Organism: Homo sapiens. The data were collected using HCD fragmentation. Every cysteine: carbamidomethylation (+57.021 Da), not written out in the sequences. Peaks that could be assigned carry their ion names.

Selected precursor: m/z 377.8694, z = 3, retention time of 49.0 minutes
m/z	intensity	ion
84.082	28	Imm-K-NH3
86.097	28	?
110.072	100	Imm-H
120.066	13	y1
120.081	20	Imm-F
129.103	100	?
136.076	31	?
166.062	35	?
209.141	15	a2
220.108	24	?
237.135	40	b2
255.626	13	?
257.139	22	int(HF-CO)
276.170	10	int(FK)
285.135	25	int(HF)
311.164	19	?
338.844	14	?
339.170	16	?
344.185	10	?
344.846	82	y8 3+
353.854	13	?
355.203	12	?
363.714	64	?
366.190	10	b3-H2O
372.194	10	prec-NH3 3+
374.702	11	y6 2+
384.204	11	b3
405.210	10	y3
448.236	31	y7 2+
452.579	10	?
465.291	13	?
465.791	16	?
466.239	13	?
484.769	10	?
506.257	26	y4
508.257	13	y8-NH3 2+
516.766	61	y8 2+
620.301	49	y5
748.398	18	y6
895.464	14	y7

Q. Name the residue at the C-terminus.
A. Threonine (T)

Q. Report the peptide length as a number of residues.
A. It has 9 residues.

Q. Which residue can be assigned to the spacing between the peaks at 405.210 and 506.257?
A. The residue matching the gap of 101.047 is threonine (T), residue mass 101.048.

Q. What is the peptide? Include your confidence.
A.
#1 VHFKNTRET (prob. 99%)